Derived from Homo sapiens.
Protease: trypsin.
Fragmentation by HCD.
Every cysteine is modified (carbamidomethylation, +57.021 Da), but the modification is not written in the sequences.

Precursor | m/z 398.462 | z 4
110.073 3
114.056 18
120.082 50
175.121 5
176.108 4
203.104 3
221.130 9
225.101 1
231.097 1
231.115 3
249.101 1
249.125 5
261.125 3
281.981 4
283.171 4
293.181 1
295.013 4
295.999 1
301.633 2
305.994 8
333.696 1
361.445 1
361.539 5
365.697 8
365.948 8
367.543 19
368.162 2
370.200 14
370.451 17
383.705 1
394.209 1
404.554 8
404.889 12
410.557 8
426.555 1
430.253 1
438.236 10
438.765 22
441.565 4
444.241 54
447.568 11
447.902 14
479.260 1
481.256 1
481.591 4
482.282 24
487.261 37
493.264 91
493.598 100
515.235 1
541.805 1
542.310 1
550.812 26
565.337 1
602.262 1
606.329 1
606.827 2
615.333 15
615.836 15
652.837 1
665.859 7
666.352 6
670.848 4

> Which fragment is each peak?
immonium H at 110.073 | b1 at 114.056 | immonium F at 120.082 | y1 at 175.121 | internal-FT-CO at 221.130 | internal-HS at 225.101 | internal-FT-H2O at 231.115 | internal-FT at 249.125 | b2 at 261.125 | y4 2+ at 283.171 | y5 2+ at 333.696 | y9 3+ at 367.543 | internal-TEH at 368.162 | y12 4+ at 370.200 | y12 4+ 13C at 370.451 | p-NH3 4+ at 394.209 | y10 3+ at 410.557 | y7-NH3 2+ at 430.253 | y7 2+ at 438.765 | y11 3+ at 444.241 | y8 2+ at 482.282 | y12 3+ at 493.264 | y12 3+ 13C at 493.598 | y9-H2O 2+ at 541.805 | y9-H2O 2+ 13C at 542.310 | y9 2+ at 550.812 | y4 at 565.337 | y10-H2O 2+ at 606.329 | y10-H2O 2+ 13C at 606.827 | y10 2+ at 615.333 | y10 2+ 13C at 615.836 | y11 2+ at 665.859

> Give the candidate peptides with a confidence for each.
[+42.0106]-AFTEHSPLTPHRR [almost certain, 99%]